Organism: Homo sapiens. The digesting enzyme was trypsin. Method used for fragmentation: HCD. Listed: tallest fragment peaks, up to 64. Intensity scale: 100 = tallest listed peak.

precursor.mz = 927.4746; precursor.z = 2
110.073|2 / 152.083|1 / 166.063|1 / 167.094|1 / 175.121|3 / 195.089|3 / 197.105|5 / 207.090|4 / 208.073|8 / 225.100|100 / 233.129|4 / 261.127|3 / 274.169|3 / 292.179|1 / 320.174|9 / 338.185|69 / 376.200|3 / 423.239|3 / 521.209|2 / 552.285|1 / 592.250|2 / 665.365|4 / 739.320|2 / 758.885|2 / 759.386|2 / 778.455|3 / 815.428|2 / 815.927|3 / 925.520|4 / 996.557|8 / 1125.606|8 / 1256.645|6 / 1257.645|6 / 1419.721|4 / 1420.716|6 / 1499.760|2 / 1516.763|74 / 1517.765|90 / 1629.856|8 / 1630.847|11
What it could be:
* SHLPYMEAFILETFR [confident, 99%]
Chemical formula: C87H128N20O23S
Theoretical neutral mass: 1852.9182 Da
Precursor error: +8.9 ppm
Bond coverage: 12 of 14
Species: Homo sapiens
Precursor neutral mass: 1852.935 Da
Fragment matches: 225.100 b2, 1517.765 y12 M+1, 1516.763 y12, 338.185 b3, 1630.847 y13 M+1, 320.174 b3-H2O, 1629.856 y13, 996.557 y8, 1125.606 y9, 1257.645 y10 M+1, 1256.645 y10, 1420.716 y11 M+1, 197.105 a2, 1419.721 y11, 925.520 y7, 665.365 y5, 207.090 b2-H2O, 233.129 int. PY-CO, 423.239 y3, 261.127 int. PY, 778.455 y6, 815.927 y13++ M+1, 175.121 y1, 739.320 int. PYMEAF, 110.073 imm. H, 759.386 y12++ M+1, 592.250 int. PYMEA, 815.428 y13++, 758.885 y12++, 521.209 int. PYME, 552.285 y4